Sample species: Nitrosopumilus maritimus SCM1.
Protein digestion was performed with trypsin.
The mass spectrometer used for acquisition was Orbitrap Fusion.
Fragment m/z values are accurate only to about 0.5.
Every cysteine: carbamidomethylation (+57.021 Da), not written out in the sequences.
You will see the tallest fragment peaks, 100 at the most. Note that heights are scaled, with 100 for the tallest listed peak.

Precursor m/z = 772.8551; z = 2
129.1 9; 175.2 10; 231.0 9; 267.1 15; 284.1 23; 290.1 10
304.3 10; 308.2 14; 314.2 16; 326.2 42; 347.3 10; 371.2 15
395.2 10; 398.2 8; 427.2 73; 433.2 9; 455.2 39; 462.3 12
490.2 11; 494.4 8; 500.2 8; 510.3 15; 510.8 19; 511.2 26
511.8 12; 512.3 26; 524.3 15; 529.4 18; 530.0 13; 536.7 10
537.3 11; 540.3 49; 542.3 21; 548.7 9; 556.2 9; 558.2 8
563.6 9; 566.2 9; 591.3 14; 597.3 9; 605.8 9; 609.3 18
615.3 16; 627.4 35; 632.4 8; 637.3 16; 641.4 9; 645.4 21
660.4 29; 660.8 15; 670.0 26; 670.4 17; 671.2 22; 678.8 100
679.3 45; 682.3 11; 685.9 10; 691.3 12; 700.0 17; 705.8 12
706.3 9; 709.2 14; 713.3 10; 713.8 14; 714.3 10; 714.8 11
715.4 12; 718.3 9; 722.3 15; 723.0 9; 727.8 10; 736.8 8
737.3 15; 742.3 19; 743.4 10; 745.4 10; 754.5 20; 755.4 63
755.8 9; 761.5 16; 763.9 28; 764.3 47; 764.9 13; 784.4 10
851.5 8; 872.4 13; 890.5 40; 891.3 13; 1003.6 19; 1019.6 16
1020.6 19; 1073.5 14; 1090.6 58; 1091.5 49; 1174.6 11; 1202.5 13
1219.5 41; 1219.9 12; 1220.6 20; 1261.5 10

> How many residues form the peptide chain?
Its length is 13 residues.

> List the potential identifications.
TSHESIEEFNSHK [0.99]

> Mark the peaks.
y2 = 284.1, y3 = 371.2, y5 = 632.4, y6 = 761.5, y7 = 890.5, y8 = 1003.6, y9 = 1090.6, y10 = 1219.5, y11^2 = 678.8, y12^2 = 722.3, b3 = 326.2, b4 = 455.2, b5 = 542.3, b7 = 784.4, b10 = 1174.6, b11 = 1261.5, y1-H2O = 129.1, y5-NH3 = 615.3, y7-H2O = 872.4, y9-NH3 = 1073.5, b3-H2O = 308.2, b5-H2O = 524.3, b6-H2O = 637.3, a4 = 427.2, prec-H2O^2 = 764.3, y7 13C = 891.3, y9 13C = 1091.5

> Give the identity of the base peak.
m/z 678.8: y11^2, the last 11 residues (HESIEEFNSHK), charge 2+.

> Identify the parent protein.
Regulatory protein ArsR (Nmar_1628, A9A646), residues 147 to 159.

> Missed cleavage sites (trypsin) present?
No missed cleavages.